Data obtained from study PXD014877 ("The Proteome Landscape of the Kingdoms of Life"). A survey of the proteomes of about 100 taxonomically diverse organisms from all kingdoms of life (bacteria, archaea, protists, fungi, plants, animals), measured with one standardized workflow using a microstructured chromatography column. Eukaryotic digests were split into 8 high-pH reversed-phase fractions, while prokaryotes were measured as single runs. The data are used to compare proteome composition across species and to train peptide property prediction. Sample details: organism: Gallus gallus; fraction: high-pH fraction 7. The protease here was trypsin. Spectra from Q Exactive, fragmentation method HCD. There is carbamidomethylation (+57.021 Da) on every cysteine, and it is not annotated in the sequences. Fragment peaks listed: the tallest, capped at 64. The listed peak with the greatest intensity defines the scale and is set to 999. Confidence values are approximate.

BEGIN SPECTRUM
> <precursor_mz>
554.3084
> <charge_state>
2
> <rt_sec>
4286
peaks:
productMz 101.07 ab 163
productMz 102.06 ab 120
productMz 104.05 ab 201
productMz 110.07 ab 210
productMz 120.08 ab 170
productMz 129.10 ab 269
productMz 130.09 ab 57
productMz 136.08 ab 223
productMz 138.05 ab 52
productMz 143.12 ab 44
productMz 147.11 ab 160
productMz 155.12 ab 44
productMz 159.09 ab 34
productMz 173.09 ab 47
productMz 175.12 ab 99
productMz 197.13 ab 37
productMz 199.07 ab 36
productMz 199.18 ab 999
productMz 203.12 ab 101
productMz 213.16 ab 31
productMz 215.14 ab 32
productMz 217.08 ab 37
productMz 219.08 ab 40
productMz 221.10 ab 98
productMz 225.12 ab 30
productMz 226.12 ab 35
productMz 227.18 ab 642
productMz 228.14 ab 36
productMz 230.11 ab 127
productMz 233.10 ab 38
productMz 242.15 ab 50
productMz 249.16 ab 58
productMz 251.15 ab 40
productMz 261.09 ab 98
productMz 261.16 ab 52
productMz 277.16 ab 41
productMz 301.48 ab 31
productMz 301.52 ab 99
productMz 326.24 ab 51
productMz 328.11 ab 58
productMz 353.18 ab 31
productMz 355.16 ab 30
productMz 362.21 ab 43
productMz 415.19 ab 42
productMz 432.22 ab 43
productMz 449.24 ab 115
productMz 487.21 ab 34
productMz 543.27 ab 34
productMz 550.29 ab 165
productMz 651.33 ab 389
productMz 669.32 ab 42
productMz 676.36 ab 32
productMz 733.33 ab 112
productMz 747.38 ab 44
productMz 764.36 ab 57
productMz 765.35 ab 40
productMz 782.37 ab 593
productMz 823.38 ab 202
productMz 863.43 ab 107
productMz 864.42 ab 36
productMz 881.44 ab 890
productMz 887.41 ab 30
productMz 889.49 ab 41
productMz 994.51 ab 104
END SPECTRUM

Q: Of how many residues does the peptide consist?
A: Its length is 10 residues.

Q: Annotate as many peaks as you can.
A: 147.11 (y1), 261.16 (y2), 362.21 (y3), 449.24 (y4), 550.29 (y5), 651.33 (y6), 782.37 (y7), 881.44 (y8), 227.18 (b2), 326.24 (b3), 129.10 (y1-H2O), 130.09 (y1-NH3), 764.36 (y7-H2O), 765.35 (y7-NH3), 863.43 (y8-H2O), 864.42 (y8-NH3), 432.22 (y8-H2O^2), 199.18 (a2), 213.16 (int(IV)), 233.10 (int(MT)), 104.05 (immonium M)

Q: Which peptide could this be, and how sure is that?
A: LIVMTTSTNK (confident)

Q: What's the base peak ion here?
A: At m/z 199.18: a2, corresponding to the first 2 residues (LI), charge 1+, minus CO.

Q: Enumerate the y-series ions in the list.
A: y1, y2, y3, y4, y5, y6, y7 and y8.

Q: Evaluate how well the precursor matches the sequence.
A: The calculated m/z comes out at 554.3075, for an error of +1.5 ppm.

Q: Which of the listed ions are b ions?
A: b2 and b3.